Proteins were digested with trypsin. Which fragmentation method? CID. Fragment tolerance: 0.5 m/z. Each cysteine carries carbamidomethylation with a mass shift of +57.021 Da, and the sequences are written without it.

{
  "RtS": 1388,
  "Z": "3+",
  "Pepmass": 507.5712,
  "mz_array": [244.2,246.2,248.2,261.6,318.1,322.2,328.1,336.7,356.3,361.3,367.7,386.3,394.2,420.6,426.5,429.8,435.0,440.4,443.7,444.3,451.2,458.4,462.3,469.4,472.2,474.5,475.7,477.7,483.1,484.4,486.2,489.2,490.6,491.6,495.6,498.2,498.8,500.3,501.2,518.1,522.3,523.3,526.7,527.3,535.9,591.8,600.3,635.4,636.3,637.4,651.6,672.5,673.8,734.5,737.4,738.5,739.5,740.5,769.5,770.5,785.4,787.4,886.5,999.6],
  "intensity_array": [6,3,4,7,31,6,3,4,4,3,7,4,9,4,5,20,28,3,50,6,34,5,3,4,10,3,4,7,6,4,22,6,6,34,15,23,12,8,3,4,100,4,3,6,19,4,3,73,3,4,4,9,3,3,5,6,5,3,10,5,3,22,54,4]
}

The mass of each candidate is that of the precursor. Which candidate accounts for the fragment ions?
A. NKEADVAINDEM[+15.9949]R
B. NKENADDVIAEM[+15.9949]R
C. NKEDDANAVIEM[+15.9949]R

Answer B: NKENADDVIAEM[+15.9949]R. Number of matched b and y ions: 6 for A, 22 for B and 13 for C.

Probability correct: 99%
Assigned peaks:
* 318.1 = y5^2
* 322.2 = y2
* 336.7 = b6^2
* 367.7 = y6^2
* 394.2 = b7^2
* 435.0 = b8-18^2
* 443.7 = b8^2
* 451.2 = y3
* 486.2 = b4
* 500.3 = b9^2
* 522.3 = y4
* 523.3 = y4+i
* 535.9 = b10^2
* 600.3 = b11^2
* 635.4 = y5
* 636.3 = y5+i
* 673.8 = b12^2
* 734.5 = y6
* 787.4 = b7
* 886.5 = b8
* 999.6 = b9